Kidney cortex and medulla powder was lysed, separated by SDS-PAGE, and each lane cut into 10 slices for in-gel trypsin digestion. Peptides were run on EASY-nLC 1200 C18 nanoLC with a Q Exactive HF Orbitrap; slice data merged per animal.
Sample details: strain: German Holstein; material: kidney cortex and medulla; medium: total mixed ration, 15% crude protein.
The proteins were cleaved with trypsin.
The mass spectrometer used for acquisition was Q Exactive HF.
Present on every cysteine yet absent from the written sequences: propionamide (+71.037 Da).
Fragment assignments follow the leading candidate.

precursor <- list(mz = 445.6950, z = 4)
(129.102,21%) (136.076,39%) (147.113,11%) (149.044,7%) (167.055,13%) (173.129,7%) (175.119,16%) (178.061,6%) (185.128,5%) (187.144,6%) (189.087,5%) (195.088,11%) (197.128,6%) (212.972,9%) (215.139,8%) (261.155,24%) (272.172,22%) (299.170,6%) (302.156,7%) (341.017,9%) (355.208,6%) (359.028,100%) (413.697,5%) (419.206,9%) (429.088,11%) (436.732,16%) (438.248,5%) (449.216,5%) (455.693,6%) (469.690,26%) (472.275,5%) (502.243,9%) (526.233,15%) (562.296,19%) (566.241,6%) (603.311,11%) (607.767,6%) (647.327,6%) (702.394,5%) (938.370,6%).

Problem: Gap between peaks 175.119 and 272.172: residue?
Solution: Gap 97.053: proline (P), residue mass 97.053.

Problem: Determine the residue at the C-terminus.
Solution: Arginine (R).

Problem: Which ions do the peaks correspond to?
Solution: {"136.076": "immonium Y", "175.119": "y1", "195.088": "b2", "272.172": "y2", "355.208": "y3-CH4SO", "419.206": "y3", "469.690": "b8++", "502.243": "y4-CH4SO", "526.233": "b9++", "566.241": "y4", "607.767": "b10++", "938.370": "b8"}

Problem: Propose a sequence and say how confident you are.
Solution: GHFDHSQELYM[Oxidation]M[Oxidation]PR (high)

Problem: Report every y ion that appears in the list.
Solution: y1, y2, y3 and y4.